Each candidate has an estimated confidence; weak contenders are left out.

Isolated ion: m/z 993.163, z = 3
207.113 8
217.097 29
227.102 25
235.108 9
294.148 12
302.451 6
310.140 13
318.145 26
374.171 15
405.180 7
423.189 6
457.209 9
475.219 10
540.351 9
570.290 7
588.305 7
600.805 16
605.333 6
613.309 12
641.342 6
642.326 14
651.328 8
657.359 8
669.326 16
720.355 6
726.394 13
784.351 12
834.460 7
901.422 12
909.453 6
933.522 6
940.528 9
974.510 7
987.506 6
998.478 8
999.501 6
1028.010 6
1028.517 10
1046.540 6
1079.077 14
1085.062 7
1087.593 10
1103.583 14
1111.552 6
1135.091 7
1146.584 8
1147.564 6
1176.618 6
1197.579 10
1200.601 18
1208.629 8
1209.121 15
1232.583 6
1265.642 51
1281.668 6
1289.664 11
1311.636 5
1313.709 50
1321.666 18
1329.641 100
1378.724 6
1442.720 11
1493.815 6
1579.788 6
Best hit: FSTPEFTILNTFHIPSFTIDFVEM(ox)K (99%)
Mods: oxidation on M24 | Chemical formula: C141H205N29O40S | Monoisotopic mass: 2976.4619 Da | Matched intensity: 56% | Cleavages seen: 14 of 24 | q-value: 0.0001 | Species: Homo sapiens | Residues the ladder does not order: F1-S2, P4-E5, T7-I8, L9-F12, S16-F17, T18-I19, F21-V22, M24-K25
Peak assignments:
207.113 8 a2+
217.097 29 b2-H2O+
227.102 25 n/a
235.108 9 b2+
294.148 12 y2+
302.451 6 n/a
310.140 13 n/a
318.145 26 b3-H2O+
374.171 15 int(PEF)
405.180 7 y3-H2O+
423.189 6 y3+
457.209 9 n/a
475.219 10 int(TPEF)
540.351 9 n/a
570.290 7 n/a
588.305 7 int(PEFTI)
600.805 16 n/a
605.333 6 n/a
613.309 12 n/a
641.342 6 n/a
642.326 14 n/a
651.328 8 y5-H2O+
657.359 8 n/a
669.326 16 y5+
720.355 6 y6-CH4SO+
726.394 13 n/a
784.351 12 y6+
834.460 7 n/a
901.422 12 n/a
909.453 6 n/a
933.522 6 n/a
940.528 9 n/a
974.510 7 n/a
987.506 6 n/a
998.478 8 y8+
999.501 6 n/a
1028.010 6 y17++
1028.517 10 y17++ iso1
1046.540 6 n/a
1079.077 14 n/a
1085.062 7 n/a
1087.593 10 n/a
1103.583 14 n/a
1111.552 6 n/a
1135.091 7 y19++
1146.584 8 b20-NH3++
1147.564 6 n/a
1176.618 6 y20-CH4SO++
1197.579 10 n/a
1200.601 18 n/a
1208.629 8 y20++
1209.121 15 y20++ iso1
1232.583 6 y10+
1265.642 51 y11-CH4SO+
1281.668 6 n/a
1289.664 11 y22-CH4SO++
1311.636 5 y11-H2O+
1313.709 50 n/a
1321.666 18 y22++
1329.641 100 y11+
1378.724 6 y12-CH4SO+
1442.720 11 y12+
1493.815 6 n/a
1579.788 6 y13+

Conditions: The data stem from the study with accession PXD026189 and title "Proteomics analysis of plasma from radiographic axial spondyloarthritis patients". Sample: Homo sapiens. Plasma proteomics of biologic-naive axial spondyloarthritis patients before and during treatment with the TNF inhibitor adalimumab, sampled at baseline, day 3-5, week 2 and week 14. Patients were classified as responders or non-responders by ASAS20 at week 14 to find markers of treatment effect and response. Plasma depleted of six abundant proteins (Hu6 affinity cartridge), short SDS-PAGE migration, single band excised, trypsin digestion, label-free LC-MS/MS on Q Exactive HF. Sample details: material: depleted plasma; time: baseline; treatment: none (pre-treatment); clinical group: axial spondyloarthritis, non-responder. Enzyme used for proteolysis: trypsin. MS used: Q Exactive HF.